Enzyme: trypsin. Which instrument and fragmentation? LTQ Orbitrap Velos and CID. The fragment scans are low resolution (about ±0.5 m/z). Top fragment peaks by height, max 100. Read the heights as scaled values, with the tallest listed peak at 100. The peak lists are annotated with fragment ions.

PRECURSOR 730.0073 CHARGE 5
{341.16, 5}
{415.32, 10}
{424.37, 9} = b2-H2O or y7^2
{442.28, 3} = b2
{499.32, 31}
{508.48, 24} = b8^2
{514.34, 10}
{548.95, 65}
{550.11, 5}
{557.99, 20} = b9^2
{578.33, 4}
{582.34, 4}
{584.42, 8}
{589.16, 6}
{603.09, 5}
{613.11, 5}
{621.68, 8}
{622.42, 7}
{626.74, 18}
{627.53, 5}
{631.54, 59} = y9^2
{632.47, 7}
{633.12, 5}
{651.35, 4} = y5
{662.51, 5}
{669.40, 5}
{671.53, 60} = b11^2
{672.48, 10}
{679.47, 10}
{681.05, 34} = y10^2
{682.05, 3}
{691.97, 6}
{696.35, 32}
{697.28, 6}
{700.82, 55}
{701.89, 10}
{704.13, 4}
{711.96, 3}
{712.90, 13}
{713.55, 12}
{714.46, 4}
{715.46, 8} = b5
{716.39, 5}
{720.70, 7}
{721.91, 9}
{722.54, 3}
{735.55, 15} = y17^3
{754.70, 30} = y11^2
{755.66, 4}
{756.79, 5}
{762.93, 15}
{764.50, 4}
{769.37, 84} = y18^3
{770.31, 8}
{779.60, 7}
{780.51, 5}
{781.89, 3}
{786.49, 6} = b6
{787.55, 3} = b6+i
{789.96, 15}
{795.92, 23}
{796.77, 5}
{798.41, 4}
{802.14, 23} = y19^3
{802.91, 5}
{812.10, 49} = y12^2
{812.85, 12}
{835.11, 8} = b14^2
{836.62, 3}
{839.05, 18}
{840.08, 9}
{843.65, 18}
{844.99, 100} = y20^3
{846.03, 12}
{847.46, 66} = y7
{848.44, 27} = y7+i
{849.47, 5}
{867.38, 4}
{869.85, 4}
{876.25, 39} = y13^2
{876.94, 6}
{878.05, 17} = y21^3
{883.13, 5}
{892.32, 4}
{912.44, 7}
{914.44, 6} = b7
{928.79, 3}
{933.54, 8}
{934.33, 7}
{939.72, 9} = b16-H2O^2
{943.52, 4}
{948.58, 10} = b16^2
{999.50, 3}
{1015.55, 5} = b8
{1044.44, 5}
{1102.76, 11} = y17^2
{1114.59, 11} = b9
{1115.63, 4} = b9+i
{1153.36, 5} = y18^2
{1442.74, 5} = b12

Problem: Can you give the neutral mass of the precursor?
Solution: First m/z − 1.00728, then × 5: 3645.000 Da.

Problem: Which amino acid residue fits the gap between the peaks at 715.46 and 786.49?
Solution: The gap equals 71.03 and corresponds to alanine (A), which has a residue mass of 71.04.

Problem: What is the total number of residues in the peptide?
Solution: Number of residues: 29.

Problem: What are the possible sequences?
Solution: [TMT6plex]-IVSGEAQTVQVTPENLQDFVGK[TMT6plex]PVFTVER [0.99]